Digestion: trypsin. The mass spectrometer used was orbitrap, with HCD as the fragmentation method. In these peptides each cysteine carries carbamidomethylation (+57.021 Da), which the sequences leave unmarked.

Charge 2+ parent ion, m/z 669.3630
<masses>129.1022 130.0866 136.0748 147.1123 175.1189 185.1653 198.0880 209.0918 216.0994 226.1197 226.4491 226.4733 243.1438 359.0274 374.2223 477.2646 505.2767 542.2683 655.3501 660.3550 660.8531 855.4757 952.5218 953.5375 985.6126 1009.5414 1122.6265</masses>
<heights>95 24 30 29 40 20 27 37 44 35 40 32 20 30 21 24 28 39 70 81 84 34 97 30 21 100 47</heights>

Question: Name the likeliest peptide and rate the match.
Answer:
* QSLGPSIITEHR, 0.99

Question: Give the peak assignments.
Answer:
175.1189  y_1
198.0880  b_2-H2O
216.0994  b_2
505.2767  y_9^2+
542.2683  y_4
655.3501  y_5
660.3550  precursor-H2O^2+
660.8531  precursor-NH3^2+
855.4757  y_7
952.5218  y_8
1009.5414  y_9
1122.6265  y_10